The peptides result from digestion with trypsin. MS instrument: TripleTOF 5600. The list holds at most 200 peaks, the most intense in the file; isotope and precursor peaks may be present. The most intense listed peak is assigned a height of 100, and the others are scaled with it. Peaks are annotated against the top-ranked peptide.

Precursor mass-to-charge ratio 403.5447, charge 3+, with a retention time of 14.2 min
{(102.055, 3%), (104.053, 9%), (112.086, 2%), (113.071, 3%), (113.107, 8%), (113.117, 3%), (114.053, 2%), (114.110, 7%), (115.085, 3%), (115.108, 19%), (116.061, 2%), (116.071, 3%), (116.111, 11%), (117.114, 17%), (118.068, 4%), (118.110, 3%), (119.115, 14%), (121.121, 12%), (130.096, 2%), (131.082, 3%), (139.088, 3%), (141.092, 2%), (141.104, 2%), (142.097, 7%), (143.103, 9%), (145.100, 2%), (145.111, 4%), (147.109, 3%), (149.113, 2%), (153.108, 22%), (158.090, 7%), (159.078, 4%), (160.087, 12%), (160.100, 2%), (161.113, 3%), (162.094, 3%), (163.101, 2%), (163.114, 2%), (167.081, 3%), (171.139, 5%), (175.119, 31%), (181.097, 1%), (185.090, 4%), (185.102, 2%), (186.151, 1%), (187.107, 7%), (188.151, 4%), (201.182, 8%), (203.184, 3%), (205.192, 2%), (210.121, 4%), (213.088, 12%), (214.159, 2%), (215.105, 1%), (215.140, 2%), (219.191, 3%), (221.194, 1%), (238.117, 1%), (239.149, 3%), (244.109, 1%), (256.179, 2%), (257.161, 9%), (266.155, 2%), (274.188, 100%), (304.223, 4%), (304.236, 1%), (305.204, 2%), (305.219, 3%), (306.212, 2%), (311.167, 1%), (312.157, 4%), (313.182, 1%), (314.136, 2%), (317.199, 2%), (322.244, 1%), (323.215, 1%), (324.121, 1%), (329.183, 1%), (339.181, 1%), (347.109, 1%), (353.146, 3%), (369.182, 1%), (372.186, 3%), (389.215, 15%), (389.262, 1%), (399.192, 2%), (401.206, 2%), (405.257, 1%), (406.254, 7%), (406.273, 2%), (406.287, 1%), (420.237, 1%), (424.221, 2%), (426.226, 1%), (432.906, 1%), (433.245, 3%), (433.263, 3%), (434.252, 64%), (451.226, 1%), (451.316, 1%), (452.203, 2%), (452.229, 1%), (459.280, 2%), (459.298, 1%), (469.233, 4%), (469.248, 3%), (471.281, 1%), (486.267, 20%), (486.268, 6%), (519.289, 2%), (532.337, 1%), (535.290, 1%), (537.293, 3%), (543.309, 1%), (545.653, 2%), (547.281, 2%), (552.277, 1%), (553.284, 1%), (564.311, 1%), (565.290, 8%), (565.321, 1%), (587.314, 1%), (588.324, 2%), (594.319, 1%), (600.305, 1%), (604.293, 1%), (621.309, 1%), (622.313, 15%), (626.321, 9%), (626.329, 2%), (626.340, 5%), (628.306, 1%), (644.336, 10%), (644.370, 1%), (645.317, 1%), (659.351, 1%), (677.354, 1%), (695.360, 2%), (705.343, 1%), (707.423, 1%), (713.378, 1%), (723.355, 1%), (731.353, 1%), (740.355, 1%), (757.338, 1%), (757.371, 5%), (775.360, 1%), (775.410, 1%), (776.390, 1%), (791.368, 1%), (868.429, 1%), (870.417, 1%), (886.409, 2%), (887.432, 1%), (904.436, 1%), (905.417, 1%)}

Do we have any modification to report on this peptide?
Yes. Modification list: an iTRAQ 8-plex tag on the N-terminus.

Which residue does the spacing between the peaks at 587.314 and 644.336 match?
They sit 57.022 apart, and that matches glycine (G) (residue mass 57.021).

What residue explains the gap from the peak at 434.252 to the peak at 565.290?
The separation is 131.038, consistent with methionine (M) at residue mass 131.040.

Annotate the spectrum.
102.06: imm. E
104.05: imm. M
112.09: imm. R-NH3
113.11: tag reporter
113.12: tag reporter
114.11: tag reporter
115.11: tag reporter
116.11: tag reporter
117.11: tag reporter
118.11: tag reporter
119.12: tag reporter
121.12: tag reporter
131.08: int. GT-CO
158.09: y1-NH3
159.08: int. GT
175.12: y1
185.09: int. PD-CO
213.09: int. PD
256.18: y2-H2O
257.16: y2-NH3
274.19: y2
312.16: int. PDV
314.14: int. TPD
372.19: y3-NH3
389.22: y3
406.25: a1
434.25: b1
469.23: y4-NH3
486.27: y4
537.29: a2
547.28: b2-H2O
565.29: b2
587.31: y5
594.32: a3
622.31: b3
626.33: y6-H2O
644.34: y6
705.34: b4-H2O
723.36: b4
757.37: y7-H2O

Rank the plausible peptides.
1. (+304.21)-EMGTPDVR: 99%

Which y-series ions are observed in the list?
y1, y2, y3, y4, y5 and y6.